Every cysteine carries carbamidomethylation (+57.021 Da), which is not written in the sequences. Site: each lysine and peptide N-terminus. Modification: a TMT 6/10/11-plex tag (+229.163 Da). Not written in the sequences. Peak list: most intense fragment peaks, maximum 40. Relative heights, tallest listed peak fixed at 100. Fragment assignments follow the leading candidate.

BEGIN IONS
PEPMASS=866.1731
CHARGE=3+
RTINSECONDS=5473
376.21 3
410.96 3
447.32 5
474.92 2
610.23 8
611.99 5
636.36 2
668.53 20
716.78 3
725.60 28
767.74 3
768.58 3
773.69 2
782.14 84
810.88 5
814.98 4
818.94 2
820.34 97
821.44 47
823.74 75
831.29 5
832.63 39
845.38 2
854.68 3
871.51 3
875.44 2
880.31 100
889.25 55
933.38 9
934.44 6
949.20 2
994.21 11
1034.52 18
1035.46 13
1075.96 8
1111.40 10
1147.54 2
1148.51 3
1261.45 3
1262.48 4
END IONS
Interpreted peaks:
ion	m/z
y1	376.21
y2	447.32
y3	610.23
y5	820.34
y6	933.38
y7	1034.52
y8	1147.54
y9	1261.45
b4	636.36
b9(2+)	611.99
b10(2+)	668.53
b11(2+)	725.60
b12(2+)	782.14
b13(2+)	832.63
b14(2+)	889.25
b16(2+)	994.21
b17(2+)	1075.96
b18(2+)	1111.40
b13-H2O(2+) or b13-NH3(2+)	823.74
b14-H2O(2+) or b14-NH3(2+)	880.31
y5 iso1	821.44
y6 iso1	934.44
y7 iso1	1035.46
Top hit: GLVHQAICNLNITLPIYAK, probability 0.99
Molecular formula: C113[13C]8H200N28[15N]2O30S
Monoisotopic mass: 2595.4976 Da
Precursor error: -0.1 ppm
Share of listed intensity explained: 93%
Cleavages seen: 10 of 18
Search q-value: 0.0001
Species: Mus musculus
Measured neutral mass: 2595.497 Da

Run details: This one is from Mus musculus. Proteins were cut into peptides with trypsin. How were the ions fragmented? By CID. The fragment scans are low resolution (about ±0.5 m/z).